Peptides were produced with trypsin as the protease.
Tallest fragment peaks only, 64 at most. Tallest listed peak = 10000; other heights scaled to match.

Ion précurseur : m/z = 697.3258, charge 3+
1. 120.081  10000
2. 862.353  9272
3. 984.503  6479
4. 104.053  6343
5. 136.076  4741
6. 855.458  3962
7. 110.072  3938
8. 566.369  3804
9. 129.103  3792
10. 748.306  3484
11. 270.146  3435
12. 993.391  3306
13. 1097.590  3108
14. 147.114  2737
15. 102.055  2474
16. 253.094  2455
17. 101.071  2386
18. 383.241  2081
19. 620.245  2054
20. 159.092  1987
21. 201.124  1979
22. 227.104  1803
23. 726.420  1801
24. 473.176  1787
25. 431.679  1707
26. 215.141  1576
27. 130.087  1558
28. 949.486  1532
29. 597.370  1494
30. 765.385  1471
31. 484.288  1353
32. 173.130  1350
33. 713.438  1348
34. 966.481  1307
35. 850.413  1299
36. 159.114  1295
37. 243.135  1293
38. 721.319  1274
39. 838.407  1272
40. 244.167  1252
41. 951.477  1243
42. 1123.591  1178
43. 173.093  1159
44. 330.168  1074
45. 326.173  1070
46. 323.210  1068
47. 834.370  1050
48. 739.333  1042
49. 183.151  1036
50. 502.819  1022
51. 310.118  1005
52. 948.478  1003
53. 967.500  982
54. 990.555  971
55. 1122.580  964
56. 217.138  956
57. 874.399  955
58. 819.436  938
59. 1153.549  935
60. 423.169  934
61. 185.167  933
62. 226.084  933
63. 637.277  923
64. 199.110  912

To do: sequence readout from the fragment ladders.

The precursor at m/z 697.3258, charge 3+, has a neutral mass of 2088.956 Da.

The y series goes from the C-terminus, and its starting value is water plus a proton (19.018):
y1 147.114: +128.096 = K
y3 383.241: +236.127 = perhaps H + V (order unknown)
y4 484.288: +101.047 = T
y5 597.370: +113.082 = L/I
y6 726.420: +129.050 = E
y7 855.458: +129.038 = E
y8 984.503: +129.045 = E
y9 1097.590: +113.087 = L/I
The whole peptide (MH+) lies 992.37 above the last y ion, matching a stretch that the mass alone does not identify

b series (read from the N-terminus; start 1.007, a proton):
b2 253.094: +252.087 = perhaps D + H (order unknown)
b3 310.118: +57.024 = G
b4 473.176: +163.058 = Y
b5 620.245: +147.069 = F
b6 748.306: +128.061 = Q
b7 862.353: +114.047 = N
b8 993.391: +131.038 = M

From these steps alone: [252.087 Da]GYFQNMLEEELT[236.127 Da]K. Any L could be I.

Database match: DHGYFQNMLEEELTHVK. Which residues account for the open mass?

252.087 Da is DH, whose residues add up to 252.086.
236.127 Da is HV, whose residues add up to 236.127.
The whole peptide comes to 2088.957 Da, against 2088.956 measured.

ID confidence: 99%
Explained peaks: {"120.081": "Imm-F", "862.353": "b7+", "984.503": "y8+", "104.053": "Imm-M", "136.076": "Imm-Y", "855.458": "y7+", "110.072": "Imm-H", "129.103": "y1-H2O+", "748.306": "b6+", "993.391": "b8+", "1097.590": "y9+", "147.114": "y1+", "102.055": "Imm-E", "253.094": "b2+", "101.071": "Imm-Q", "383.241": "y3+", "620.245": "b5+", "726.420": "y6+", "473.176": "b4+", "431.679": "b7++", "215.141": "int LT", "130.087": "y1-NH3+", "597.370": "y5+", "484.288": "y4+", "966.481": "y8-H2O+", "243.135": "int LE", "310.118": "b3+", "423.169": "b7-NH3++"}